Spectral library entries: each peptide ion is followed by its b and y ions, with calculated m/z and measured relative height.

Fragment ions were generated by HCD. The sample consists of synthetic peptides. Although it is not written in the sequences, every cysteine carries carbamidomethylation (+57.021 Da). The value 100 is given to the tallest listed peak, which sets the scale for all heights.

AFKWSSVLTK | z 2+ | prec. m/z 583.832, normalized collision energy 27
147.113 11 y1
219.113 12 b2
248.160 19 y2
347.208 9 b3
361.245 9 y3
403.713 1 b7++
460.313 2 y4
474.779 100 y8++
510.779 2 b9++
533.287 17 b4
547.345 8 y5
548.313 21 y9++
620.319 3 b5
634.377 41 y6
707.351 1 b6
806.420 4 b7
820.456 92 y7
919.504 4 b8
948.551 24 y8
1020.551 3 b9
1095.620 1 y9

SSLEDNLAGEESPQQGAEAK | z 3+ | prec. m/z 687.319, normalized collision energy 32
147.113 40 y1
175.071 76 b2
218.150 77 y2
288.155 20 b3
347.193 29 y3
414.714 26 y8++
417.198 21 b4
418.230 24 y4
475.251 100 y5
532.225 18 b5
603.310 64 y6
646.268 16 b6
651.302 12 y13++
707.844 13 y14++
731.368 43 y7
828.421 47 y8
915.453 13 y9
1044.496 18 y10
1173.538 14 y11
1230.560 74 y12
1301.597 48 y13

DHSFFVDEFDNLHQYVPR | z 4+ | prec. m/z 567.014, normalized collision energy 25
175.119 2 y1
253.093 6 b2
272.172 14 y2
317.635 3 b5++
340.125 5 b3
367.169 3 b6++
371.240 4 y3
400.214 6 y6++
424.682 3 b7++
430.219 6 y10+++
456.756 5 y7++
487.194 19 b4
489.204 2 b8++
511.576 2 y12+++
513.778 12 y8++
534.303 7 y4
571.291 57 y9++
634.262 89 b5
644.825 84 y10++
662.362 9 y5
709.347 34 y11++
733.330 24 b6
766.860 100 y12++
799.421 11 y6
816.394 5 y13++
848.357 19 b7
977.400 12 b8
1141.575 1 y9

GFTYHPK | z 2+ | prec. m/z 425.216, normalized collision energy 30
147.113 19 y1
205.097 31 b2
244.166 74 y2
306.145 8 b3
323.171 8 y5++
381.224 29 y3
396.706 4 y6++
544.288 30 y4
645.336 100 y5

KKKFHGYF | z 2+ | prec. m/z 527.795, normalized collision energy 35
166.086 100 y1
257.197 13 b2
329.150 14 y2
335.213 4 b5++
363.724 6 b6++
385.292 4 b3
386.171 2 y3
445.256 38 b7++
463.748 7 y7++
523.230 21 y4
532.361 3 b4
669.419 13 b5
670.298 9 y5
798.393 26 y6
926.488 24 y7

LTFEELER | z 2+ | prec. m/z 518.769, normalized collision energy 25
175.119 4 y1
215.139 39 b2
304.162 4 y2
362.207 1 b3
411.703 27 y6++
417.246 7 y3
462.227 8 y7++
491.250 2 b4
546.288 20 y4
620.293 2 b5
675.331 28 y5
733.377 1 b6
822.399 100 y6
862.419 1 b7
923.447 28 y7

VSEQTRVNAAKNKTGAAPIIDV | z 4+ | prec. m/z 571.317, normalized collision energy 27
118.086 35 y1
187.108 28 b2
233.113 71 y2
346.197 5 y3
457.738 4 b8++
493.257 4 b9++
528.775 4 b10++
552.632 2 b16+++
556.334 2 y5
576.311 12 b17+++
608.662 44 b18+++
613.686 4 y18+++
646.357 100 b19+++
684.052 24 b20+++
722.394 97 b21+++
755.430 2 y8
828.445 7 b16++
863.963 27 b17++
969.032 41 b19++
985.506 3 b9

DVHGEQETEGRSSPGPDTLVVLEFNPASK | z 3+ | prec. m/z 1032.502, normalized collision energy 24
352.162 80 b3
402.235 35 y4
409.183 19 b4
453.240 16 y8++
538.226 22 b5
706.805 27 b13++
783.843 27 b15++
792.389 30 y7
842.451 60 y16++
889.882 46 b17++
905.473 26 y8
940.406 25 b18++
996.948 35 b19++
1004.541 37 y9
1036.045 25 y20++
1046.483 58 b20++
1096.017 46 b21++
1103.609 30 y10
1152.559 41 b22++
1215.611 34 y23++
1217.080 33 b23++
1238.540 16 b11
1279.640 46 y24++
1317.741 21 y12
1347.636 35 b25++
1372.672 100 y26++
1412.604 31 b13

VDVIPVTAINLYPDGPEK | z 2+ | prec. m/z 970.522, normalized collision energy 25
147.113 1 y1
215.103 6 b2
314.171 100 b3
373.208 1 y3
427.255 23 b4
430.230 7 y4
524.308 3 b5
545.257 1 y5
573.295 1 y10++
623.376 3 b6
642.309 30 y6
659.338 1 y12++
708.872 1 y13++
724.424 2 b7
757.398 62 y14++
795.461 3 b8
805.373 12 y7
813.940 7 y15++
863.475 1 y16++
908.545 2 b9
918.457 4 y8
1022.588 1 b10
1032.500 11 y9
1135.672 2 b11
1145.584 8 y10
1216.621 6 y11
1298.735 1 b12
1317.668 10 y12
1416.737 2 y13
1513.790 57 y14
1626.874 1 y15

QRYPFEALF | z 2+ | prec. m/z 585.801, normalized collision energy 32
166.086 25 y1
273.145 1 b4++
279.170 14 y2
285.167 3 b2
346.679 3 b5++
411.201 17 b6++
446.719 13 b7++
448.230 7 b3
503.261 1 b8++
692.352 8 b5
821.394 45 b6
892.431 100 b7
1005.515 18 b8

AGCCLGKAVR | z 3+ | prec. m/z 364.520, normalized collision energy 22
129.066 11 b2
175.119 6 y1
265.674 2 y5++
274.187 2 y2
345.224 4 y3
402.231 15 y7++
473.319 1 y4
482.247 48 y8++
510.758 100 y9++
530.341 7 y5
643.425 4 y6
803.456 4 y7

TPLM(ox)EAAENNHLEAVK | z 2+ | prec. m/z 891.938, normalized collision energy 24
147.113 24 y1
199.108 16 b2
246.181 17 y2
312.192 22 b3
317.218 45 y3
446.261 39 y4
459.227 45 b4
559.345 22 y5
588.270 37 b5
612.769 5 b11++
659.307 40 b6
662.828 3 y12++
669.311 7 b12++
696.404 15 y6
730.344 25 b7
733.833 28 b13++
736.346 47 y13++
769.351 90 b14++
792.888 65 y14++
818.885 100 b15++
841.414 76 y15++
859.387 24 b8
924.490 41 y8
973.430 5 b9
1053.532 42 y9
1087.472 8 b10
1124.569 62 y10
1195.607 51 y11
1224.531 12 b11
1324.649 51 y12
1337.615 14 b12
1466.658 23 b13
1471.685 19 y13
1537.695 10 b14
1584.769 10 y14
1636.764 14 b15